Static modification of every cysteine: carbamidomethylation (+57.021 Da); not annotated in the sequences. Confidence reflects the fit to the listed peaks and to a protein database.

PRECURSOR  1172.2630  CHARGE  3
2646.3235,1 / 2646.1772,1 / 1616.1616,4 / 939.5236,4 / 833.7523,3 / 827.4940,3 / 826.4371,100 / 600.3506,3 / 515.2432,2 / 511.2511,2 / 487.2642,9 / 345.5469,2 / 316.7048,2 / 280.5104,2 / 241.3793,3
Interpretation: AVDASAPEGNLPESLPLLTDEDLDLLPELPQSR 60%
Observed mass: 3513.767 Da
Peak annotations: 487.2642 y_4; 511.2511 int PEGNL; 515.2432 b_6; 600.3506 y_5; 826.4371 y_7; 939.5236 y_8

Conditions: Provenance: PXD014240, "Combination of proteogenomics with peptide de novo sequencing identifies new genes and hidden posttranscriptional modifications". The sample is from Sordaria macrospora. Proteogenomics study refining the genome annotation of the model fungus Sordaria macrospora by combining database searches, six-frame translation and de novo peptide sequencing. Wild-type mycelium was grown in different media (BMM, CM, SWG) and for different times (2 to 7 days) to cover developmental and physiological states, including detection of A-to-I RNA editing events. Experimental condition: strain: R19027 (wild type); genotype: wild type; genome: PRJNA391581; material: mycelium; time: 7 days; medium: BMM liquid medium; method: trypsin digestion, pH 8. The protease here was trypsin.